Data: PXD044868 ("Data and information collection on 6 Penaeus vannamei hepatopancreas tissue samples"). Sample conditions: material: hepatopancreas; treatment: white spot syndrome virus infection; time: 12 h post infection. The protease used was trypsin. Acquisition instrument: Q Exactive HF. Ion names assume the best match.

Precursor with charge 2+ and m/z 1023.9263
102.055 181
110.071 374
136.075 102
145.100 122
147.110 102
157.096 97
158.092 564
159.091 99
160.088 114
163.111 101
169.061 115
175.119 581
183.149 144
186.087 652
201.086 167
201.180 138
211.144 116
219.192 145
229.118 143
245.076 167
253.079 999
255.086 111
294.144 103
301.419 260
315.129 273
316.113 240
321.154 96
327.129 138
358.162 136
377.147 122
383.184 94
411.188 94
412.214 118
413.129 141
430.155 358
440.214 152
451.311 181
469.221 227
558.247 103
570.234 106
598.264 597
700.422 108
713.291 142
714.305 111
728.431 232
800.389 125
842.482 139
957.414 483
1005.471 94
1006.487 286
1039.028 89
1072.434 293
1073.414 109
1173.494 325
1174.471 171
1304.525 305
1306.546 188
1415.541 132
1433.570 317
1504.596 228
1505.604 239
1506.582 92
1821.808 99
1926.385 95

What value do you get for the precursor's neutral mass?
Applying (m/z − 1.00728) × 2 yields 2045.838 Da.

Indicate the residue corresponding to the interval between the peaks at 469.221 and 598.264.
Between the peaks lies a gap of 129.043, matching glutamate (E), for which the residue mass is 129.043.

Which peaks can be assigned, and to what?
175.119 = y1 +R | 469.221 = y3 +MY | 598.264 = y4 +E | 713.291 = y5 +D | 957.414 = y7 +ML | 1072.434 = y8 +D | 1173.494 = y9 +T | 1304.525 = y10 +M | 1433.570 = y11 +E | 1504.596 = y12 +A | 186.087 = b2 +NA | 315.129 = b3 +E | 430.155 = b4 +D | 321.154 = y2-NH3 | 169.061 = b2-NH3 | 413.129 = b4-NH3 | 1073.414 = b10-NH3 | 158.092 = a2 | 201.086 = internal AE | 229.118 = internal DL | 245.076 = internal ED | 316.113 = internal AED | 358.162 = internal EDL | 102.055 = imm E | 136.075 = imm Y | 1505.604 = y12 M+1

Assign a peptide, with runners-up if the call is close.
NAEDLAEMTDMLDEMYR
Estimated probability: 99%
Next best: none in contention

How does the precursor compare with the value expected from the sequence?
Error in ppm: 0.0 (calculated m/z 1023.9263).

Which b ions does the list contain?
b2, b3 and b4.

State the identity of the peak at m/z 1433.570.
The peak at m/z 1433.570 belongs to y11, i.e. the last 11 residues (EMTDMLDEMYR), charge 1+.